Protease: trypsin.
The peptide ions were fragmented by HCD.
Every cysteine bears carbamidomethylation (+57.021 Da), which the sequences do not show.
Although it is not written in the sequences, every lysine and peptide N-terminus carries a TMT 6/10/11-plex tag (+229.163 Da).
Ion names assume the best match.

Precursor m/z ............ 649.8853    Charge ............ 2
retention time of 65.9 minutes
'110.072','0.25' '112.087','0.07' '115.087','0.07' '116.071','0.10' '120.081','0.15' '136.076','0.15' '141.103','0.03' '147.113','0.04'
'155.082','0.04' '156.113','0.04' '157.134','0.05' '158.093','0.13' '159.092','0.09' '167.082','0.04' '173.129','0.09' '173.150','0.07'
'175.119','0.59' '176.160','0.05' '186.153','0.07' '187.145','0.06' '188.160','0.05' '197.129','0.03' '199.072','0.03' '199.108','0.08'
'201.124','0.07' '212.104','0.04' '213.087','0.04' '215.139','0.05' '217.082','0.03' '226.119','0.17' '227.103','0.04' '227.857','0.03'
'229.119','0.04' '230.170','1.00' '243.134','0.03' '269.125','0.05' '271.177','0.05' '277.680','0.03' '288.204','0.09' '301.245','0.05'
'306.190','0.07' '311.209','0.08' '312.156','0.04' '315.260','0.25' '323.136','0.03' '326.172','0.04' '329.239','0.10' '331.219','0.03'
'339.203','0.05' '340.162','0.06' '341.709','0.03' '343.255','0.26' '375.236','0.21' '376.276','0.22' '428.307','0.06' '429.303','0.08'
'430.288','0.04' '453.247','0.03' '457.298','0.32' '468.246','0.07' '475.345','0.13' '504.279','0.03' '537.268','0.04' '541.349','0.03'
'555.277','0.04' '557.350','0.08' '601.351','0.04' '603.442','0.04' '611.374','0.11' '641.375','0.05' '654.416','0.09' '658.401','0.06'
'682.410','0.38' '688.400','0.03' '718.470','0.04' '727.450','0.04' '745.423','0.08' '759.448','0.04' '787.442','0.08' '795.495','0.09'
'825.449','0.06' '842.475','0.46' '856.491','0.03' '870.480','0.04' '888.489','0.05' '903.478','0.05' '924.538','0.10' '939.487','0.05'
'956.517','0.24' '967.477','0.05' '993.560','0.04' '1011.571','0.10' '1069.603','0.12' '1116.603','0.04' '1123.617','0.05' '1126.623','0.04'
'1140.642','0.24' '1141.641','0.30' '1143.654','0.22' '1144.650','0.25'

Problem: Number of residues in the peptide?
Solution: A total of 10 residues.

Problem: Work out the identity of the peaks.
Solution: 112.087: imm R-NH3; 158.093: y1-NH3; 175.119: y1; 226.119: internal-PGA; 230.170: whole tag; 269.125: internal-NPG; 271.177: y2-NH3; 288.204: y2; 315.260: a1; 339.203: internal-PGAI; 340.162: internal-NPGA; 343.255: b1; 375.236: y3; 429.303: a2; 457.298: b2; 468.246: internal-PGAIE; 504.279: y4; 555.277: internal-PGAIES; 611.374: b4; 641.375: p-NH3++; 654.416: a5; 682.410: b5; 688.400: y6; 745.423: y7; 795.495: b6; 825.449: y8-NH3; 842.475: y8; 924.538: b7; 939.487: y9-NH3; 956.517: y9; 993.560: b8-H2O; 1011.571: b8

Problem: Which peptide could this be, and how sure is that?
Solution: LNPGAIESIR (prob. 99%)

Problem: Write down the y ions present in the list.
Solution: y1, y2, y3, y4, y6, y7, y8 and y9.

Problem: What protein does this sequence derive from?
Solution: Lethal(2) giant larvae protein (l(2)gl, P08111), residues 182 to 191.

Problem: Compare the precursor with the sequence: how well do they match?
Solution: Error +0.3 ppm vs. calculated m/z 649.8851.